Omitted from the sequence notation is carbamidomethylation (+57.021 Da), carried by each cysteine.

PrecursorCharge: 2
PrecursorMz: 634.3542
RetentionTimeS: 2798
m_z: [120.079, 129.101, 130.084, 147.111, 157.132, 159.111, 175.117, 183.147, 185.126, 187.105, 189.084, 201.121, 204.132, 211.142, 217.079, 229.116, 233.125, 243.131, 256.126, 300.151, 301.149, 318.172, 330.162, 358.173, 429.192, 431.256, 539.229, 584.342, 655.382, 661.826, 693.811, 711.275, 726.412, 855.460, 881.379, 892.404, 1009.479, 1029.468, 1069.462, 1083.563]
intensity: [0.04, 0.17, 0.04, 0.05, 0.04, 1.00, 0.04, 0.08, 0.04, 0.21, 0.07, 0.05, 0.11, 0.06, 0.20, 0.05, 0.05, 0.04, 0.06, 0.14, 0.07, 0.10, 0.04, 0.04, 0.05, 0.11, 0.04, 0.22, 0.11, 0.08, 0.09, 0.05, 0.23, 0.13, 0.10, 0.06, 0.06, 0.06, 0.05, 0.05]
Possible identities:
1) LADLEAAPAAVAR (prob. 99%)
Modified residues: none; Formula: C55H94N16O18; Precursor error: +0.5 ppm; Matched intensity: 25%; Cleavages seen: 7 of 12; Order taken from the database: L1-A2, P8-A12
Matched peaks: y8 at 726.412, y6 at 584.342, b3 at 300.151, y9 at 855.460, y7 at 655.382, internal-ADLE at 429.192, y11 at 1083.563, a2 at 157.132, b2 at 185.126, y1 at 175.117

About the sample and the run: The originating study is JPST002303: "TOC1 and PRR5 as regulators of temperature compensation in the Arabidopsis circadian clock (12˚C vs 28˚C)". Taxonomy: Arabidopsis thaliana. The study asks how the Arabidopsis circadian clock keeps a period near 24 h across ambient temperatures, focusing on the clock proteins TOC1 and PRR5 and their temperature-dependent degradation by the E3 ligase LKP2. These proteomics runs compare plants at 12 °C and 28 °C. Digestion: trypsin. Spectra from Orbitrap Exploris 480, fragmentation method HCD.